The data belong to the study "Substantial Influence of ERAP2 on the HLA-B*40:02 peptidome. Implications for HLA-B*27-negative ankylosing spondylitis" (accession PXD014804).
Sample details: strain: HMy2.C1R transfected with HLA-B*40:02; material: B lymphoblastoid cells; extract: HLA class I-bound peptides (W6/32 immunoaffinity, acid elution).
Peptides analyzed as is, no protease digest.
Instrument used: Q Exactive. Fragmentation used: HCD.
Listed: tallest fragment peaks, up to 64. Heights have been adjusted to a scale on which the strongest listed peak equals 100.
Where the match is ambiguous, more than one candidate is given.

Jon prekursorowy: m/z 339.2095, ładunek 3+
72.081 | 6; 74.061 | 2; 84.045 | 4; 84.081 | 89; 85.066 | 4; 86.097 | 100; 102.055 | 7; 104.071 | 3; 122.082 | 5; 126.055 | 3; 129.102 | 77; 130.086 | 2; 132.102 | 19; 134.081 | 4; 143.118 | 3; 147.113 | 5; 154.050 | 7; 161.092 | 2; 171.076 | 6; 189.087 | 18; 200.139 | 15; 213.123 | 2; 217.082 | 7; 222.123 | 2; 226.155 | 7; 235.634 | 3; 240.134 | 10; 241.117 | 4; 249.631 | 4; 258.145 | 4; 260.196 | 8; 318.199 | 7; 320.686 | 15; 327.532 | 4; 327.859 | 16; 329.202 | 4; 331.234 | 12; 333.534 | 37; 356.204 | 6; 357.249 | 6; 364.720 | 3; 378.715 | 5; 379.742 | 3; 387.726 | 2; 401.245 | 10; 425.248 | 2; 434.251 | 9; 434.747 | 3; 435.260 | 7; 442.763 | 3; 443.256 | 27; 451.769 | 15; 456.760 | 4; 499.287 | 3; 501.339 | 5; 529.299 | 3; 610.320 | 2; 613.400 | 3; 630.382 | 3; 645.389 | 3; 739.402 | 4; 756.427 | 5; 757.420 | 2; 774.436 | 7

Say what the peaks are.
132.102: y1, 260.196: y2, 331.234: y3, 501.339: y5, 630.382: y6, 379.742: y7++, 258.145: b2, 756.427: b7, 378.715: b7++, 442.763: b8++, 435.260: y8-H2O++, 240.134: b2-H2O, 241.117: b2-NH3, 249.631: b4-NH3++, 739.402: b7-NH3, 434.251: b8-NH3++, 333.534: p-NH3+++, 84.045: imm E-H2O, 84.081: imm K-NH3, 86.097: imm L/I, 102.055: imm E

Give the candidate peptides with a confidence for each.
KEKEGIAKI [0.95]

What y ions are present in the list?
y1, y2, y3, y5, y6 and y7.

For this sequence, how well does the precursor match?
Calculation gives m/z 339.2097, hence an error of -0.7 ppm.

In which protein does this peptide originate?
Lymphocyte antigen 75 (LY75, O60449), residues 267 to 275.